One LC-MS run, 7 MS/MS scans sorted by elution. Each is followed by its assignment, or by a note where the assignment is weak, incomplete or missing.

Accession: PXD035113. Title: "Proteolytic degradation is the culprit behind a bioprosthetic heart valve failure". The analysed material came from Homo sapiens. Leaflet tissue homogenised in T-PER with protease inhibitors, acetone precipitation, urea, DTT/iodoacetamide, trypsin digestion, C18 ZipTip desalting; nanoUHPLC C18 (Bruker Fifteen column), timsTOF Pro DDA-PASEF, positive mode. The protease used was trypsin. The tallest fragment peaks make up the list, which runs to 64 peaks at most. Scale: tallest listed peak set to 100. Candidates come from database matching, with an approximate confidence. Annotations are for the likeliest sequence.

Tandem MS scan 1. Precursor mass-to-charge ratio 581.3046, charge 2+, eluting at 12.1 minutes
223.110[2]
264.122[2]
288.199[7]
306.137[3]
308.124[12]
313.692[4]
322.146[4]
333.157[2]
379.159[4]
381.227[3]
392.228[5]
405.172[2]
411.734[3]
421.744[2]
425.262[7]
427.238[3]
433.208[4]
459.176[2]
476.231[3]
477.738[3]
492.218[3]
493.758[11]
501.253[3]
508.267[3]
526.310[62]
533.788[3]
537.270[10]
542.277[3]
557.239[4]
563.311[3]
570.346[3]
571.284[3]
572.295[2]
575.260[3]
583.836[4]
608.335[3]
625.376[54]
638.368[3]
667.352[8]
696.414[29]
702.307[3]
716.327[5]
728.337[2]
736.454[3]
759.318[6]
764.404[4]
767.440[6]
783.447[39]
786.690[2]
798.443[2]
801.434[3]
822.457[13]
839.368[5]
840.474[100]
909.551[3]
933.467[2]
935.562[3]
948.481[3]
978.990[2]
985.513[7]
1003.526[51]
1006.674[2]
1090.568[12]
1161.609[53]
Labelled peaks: y2 = 288.199, y3 = 425.262, y4 = 526.310, y5 = 625.376, y6 = 696.414, y7 = 783.447, y7 2+ = 392.228, y8 = 840.474, y9 = 1003.526, y10 = 1090.568, b3 = 322.146, b4 = 379.159, y8-H2O = 822.457, y8-H2O 2+ = 411.734, y9-H2O = 985.513, y9-NH3 2+ = 493.758, y10-NH3 2+ = 537.270, p-H2O 2+ = 572.295, p = 1161.609, internal SYG = 308.124
Candidate peptides:
#1 ASYGSAVTHIR, 99%
Chemical formula: C50H80N16O16
From protein: Alpha-1,3-mannosyl-glycoprotein 2-beta-N-acetylglucosaminyltransferase (MGAT1, P26572)
Specificity: one end was not made by the enzyme

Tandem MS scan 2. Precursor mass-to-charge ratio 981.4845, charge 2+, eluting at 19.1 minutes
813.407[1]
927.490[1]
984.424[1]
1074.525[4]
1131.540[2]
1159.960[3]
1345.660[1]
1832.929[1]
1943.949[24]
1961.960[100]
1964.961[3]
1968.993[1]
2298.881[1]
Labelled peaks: y9 = 1131.540, y11 = 1345.660, y15 = 1832.929, b7-H2O = 813.407, p = 1961.960
Candidate peptides:
#1 EPQVYTLPPSREE(+57.02)MTK, 10%
#2 EPQVYTLPPSRE(+57.02)EMTK, 10%
#3 EPQVYTLPPSREEM(+57.02)TK, 10%
Too few site-determining ions to place the modification firmly.

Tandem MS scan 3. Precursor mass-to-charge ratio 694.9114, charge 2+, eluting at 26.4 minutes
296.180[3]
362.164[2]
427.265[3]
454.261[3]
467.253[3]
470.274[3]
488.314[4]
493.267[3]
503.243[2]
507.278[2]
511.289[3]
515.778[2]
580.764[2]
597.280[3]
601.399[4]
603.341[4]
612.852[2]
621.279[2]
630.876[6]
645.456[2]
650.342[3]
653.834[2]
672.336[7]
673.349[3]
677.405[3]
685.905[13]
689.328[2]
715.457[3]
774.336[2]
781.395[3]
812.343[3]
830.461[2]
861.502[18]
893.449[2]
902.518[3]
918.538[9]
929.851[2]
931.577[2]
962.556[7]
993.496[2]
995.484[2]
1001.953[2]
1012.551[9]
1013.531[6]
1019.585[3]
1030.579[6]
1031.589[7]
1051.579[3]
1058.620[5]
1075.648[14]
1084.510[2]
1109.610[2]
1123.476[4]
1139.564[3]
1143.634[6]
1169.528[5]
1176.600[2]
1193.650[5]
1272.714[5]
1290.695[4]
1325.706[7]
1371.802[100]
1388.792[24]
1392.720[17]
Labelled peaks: y4 = 488.314, y7 = 861.502, y8 = 962.556, y9 = 1075.648, y10 2+ = 630.876, b3 = 427.265, b8 2+ = 515.778, b9 = 1143.634, y9-NH3 = 1058.620, b4-NH3 = 511.289, b8-H2O = 1012.551, b8-NH3 = 1013.531, b8-NH3 2+ = 507.278, b10-H2O 2+ = 612.852, p-H2O 2+ = 685.905
Candidate peptides:
#1 QK(+57.02)LTPLYELVK, 40%
#2 (+57.02)-QKLTPLYELVK, 35%
Too few site-determining ions to place the modification firmly.

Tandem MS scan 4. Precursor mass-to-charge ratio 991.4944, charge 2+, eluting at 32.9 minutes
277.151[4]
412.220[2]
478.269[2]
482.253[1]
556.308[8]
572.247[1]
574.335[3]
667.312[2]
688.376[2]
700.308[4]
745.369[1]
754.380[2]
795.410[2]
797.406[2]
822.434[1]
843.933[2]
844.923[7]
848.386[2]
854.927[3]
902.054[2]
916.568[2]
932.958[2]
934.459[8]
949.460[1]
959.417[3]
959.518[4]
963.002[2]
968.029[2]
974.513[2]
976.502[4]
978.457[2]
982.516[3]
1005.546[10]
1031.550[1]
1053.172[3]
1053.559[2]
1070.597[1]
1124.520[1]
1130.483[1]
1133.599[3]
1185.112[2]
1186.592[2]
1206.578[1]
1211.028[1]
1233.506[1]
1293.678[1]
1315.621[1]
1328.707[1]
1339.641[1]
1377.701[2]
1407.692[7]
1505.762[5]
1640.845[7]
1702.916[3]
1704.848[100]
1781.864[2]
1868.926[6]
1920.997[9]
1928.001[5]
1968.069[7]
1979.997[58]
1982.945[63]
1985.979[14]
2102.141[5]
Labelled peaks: y4 = 478.269, y7 = 795.410, y9 = 1005.546, y10 = 1133.599, y15 = 1704.848, y16 2+ = 934.459, b2 = 277.151, b10 = 1186.592, y13-NH3 2+ = 745.369, y15-CH4SO = 1640.845, b5-H2O = 556.308, internal PTVN = 412.220, internal PTVNC(+57.02) = 572.247, internal PTVNC(+57.02)Q = 700.308
Candidate peptides:
#1 IYPTVNC(+57.02)QPLGM(+15.99)ISLMK as its M+1 isotope, 90%
Chemical formula: C87H145N21O25S3
From protein: Kininogen-1 (KNG1, P01042)

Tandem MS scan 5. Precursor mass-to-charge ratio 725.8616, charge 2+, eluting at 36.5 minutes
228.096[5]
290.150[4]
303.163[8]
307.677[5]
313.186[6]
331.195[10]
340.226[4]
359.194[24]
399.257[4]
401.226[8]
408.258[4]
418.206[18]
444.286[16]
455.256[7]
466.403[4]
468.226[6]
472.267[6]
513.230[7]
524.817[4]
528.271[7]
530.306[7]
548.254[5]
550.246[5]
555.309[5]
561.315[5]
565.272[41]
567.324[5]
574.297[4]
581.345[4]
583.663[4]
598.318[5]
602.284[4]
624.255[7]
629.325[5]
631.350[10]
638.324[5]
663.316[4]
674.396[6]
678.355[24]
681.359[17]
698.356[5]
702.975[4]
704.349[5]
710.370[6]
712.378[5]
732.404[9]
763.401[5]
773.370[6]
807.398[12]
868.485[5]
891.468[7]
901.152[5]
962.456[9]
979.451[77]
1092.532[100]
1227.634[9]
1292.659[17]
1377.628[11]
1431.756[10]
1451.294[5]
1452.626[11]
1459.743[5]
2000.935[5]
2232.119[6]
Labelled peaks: y2 = 290.150, y3 = 418.206, y4 = 565.272, y5 = 678.355, y6 = 807.398, y7 = 979.451, y8 = 1092.532, y10 = 1292.659, b4 = 359.194, b7 = 773.370, y4-NH3 = 548.254, y10-NH3 2+ = 638.324, b3-H2O = 228.096, internal IID(+57.02)E = 528.271
Candidate peptides:
#1 ASSIID(+57.02)ELFQDR, 75%

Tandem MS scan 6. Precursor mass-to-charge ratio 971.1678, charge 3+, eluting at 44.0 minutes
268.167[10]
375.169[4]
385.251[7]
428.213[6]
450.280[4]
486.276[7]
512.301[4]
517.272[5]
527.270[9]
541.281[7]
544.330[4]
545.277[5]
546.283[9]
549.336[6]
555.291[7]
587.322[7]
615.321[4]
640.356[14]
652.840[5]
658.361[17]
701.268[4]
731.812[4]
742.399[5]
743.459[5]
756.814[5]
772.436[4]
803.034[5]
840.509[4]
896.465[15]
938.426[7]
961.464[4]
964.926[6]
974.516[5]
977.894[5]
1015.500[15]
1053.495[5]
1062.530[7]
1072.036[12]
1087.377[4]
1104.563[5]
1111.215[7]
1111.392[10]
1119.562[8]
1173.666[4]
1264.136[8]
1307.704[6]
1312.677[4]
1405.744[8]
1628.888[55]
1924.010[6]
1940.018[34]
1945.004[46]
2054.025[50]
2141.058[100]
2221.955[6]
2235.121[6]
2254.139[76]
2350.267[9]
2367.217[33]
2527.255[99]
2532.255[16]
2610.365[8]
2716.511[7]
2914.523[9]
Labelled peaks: y9 2+ = 517.272, y10 = 1104.563, y12 2+ = 652.840, y16 = 1628.888, y17 2+ = 896.465, y19 = 2054.025, y20 = 2141.058, y21 = 2254.139, y22 = 2367.217, y23 = 2527.255, y23 2+ = 1264.136, b4 = 385.251, b5 = 545.277, b6 = 658.361, y20-NH3 2+ = 1062.530, b3-H2O = 268.167, b5-H2O = 527.270, b6-H2O = 640.356, internal LVC(+57.02)L = 486.276
Candidate peptides:
#1 ATLVC(+57.02)LISDFYPGAVTVAW(+15.99)KADSSPVK, 25%
#2 ATLVC(+57.02)LISDFYPGAVTVAWKADSSP(+15.99)VK, 10%
Too few site-determining ions to place the modification firmly.

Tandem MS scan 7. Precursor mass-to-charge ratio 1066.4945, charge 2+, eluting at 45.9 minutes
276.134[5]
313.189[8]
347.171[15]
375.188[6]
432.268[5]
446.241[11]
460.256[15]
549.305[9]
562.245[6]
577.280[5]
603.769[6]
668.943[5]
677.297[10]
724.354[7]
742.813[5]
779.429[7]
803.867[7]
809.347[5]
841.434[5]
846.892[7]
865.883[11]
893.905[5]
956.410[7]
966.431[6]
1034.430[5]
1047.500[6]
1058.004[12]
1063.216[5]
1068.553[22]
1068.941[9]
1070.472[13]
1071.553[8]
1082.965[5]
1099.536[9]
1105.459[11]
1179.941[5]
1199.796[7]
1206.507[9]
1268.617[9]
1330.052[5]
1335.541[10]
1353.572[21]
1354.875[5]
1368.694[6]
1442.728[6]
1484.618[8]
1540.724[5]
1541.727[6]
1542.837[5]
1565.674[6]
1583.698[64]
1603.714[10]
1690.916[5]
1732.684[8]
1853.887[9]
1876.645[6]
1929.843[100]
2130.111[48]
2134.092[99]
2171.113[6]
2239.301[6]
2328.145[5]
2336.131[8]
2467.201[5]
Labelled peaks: y5 = 549.305, b10 = 1034.430, b11 = 1105.459, b12 = 1206.507, b13 = 1353.572, b14 = 1484.618, b15 = 1583.698, b18 = 1929.843, b15-H2O = 1565.674, internal QAL = 313.189, internal FQA = 347.171, internal VFQA = 446.241, internal FQAL = 460.256
Candidate peptides:
#1 YYGGGYGSTQATFMVFQALA, 90%
Chemical formula: C99H138N22O29S
Specificity: one end was not made by the enzyme